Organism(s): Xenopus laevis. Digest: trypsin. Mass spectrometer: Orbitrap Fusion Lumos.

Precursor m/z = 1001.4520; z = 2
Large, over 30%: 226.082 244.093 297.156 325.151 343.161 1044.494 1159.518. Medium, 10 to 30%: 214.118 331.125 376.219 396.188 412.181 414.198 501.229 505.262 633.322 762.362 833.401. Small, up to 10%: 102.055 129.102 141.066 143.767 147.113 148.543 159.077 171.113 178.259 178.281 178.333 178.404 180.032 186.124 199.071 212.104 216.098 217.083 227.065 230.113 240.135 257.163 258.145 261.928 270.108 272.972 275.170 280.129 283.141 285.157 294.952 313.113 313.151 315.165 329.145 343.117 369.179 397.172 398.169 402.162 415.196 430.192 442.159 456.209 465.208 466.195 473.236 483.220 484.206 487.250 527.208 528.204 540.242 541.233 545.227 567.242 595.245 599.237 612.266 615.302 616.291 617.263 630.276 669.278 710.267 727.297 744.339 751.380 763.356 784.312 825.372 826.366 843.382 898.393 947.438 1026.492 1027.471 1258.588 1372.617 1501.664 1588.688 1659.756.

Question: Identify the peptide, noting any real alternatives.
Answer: ENVASENVDPNAEQETQK 99%

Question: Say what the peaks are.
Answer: {"147.11": "y1", "275.17": "y2", "376.22": "y3", "505.26": "y4", "633.32": "y5", "762.36": "y6", "833.40": "y7", "947.44": "y8", "1044.49": "y9", "1159.52": "y10", "1258.59": "y11", "1372.62": "y12", "1501.66": "y13", "1588.69": "y14", "1659.76": "y15", "244.09": "b2", "343.16": "b3", "414.20": "b4", "501.23": "b5", "630.28": "b6", "843.38": "b8", "129.10": "y1-H2O", "258.15": "y2-NH3", "487.25": "y4-H2O", "615.30": "y5-H2O", "616.29": "y5-NH3", "1026.49": "y9-H2O", "1027.47": "y9-NH3", "226.08": "b2-H2O", "227.07": "b2-NH3", "325.15": "b3-H2O", "396.19": "b4-H2O", "397.17": "b4-NH3", "483.22": "b5-H2O", "484.21": "b5-NH3", "612.27": "b6-H2O", "727.30": "b7-NH3", "825.37": "b8-H2O", "826.37": "b8-NH3", "102.06": "a1", "216.10": "a2", "315.17": "a3", "473.24": "a5", "141.07": "int. AS-H2O", "159.08": "int. AS", "171.11": "int. VA", "186.12": "int. NV-CO", "199.07": "int. SE-H2O", "212.10": "int. PN", "214.12": "int. NV", "217.08": "int. SE", "230.11": "int. TQ", "283.14": "int. PNA", "285.16": "int. NVA", "313.11": "int. SEN-H2O", "329.15": "int. NVD", "331.13": "int. SEN", "398.17": "int. DPNA", "402.16": "int. ASEN", "412.18": "int. PNAE", "430.19": "int. SENV", "540.24": "int. PNAEQ", "669.28": "int. PNAEQE"}